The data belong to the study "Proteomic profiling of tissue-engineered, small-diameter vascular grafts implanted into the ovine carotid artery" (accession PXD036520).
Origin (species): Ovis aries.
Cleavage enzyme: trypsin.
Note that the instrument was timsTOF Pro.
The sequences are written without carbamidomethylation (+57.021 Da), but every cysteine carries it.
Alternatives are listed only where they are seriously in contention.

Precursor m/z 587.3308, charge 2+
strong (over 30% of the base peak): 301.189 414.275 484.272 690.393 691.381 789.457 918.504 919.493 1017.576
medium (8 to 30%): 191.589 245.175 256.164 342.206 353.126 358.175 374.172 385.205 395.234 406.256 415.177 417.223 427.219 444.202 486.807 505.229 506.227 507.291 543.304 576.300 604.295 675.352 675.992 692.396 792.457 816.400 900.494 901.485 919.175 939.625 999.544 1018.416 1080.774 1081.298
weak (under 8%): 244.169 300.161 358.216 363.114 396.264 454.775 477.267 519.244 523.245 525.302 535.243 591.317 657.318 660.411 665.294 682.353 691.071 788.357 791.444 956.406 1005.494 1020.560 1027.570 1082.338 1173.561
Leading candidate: [Carbamyl]-IVEVFEIGPK
P(correct): 90%
Modified residues: carbamylation on the N-terminus; Molecular formula: C55H88N12O16; Mass error: +2.5 ppm; Bonds covered: 9 of 9; Observed mass: 1172.647 Da
Assigned peaks:
- y2, 244.17
- y3, 301.19
- y4, 414.28
- y5, 543.30
- y6, 690.39
- y7, 789.46
- y7++, 395.23
- y8, 918.50
- y9, 1017.58
- b2, 256.16
- b3, 385.21
- b4, 484.27
- b9, 1027.57
- y4-H2O, 396.26
- y5-H2O, 525.30
- y8-H2O, 900.49
- y8-NH3, 901.49
- y9-H2O, 999.54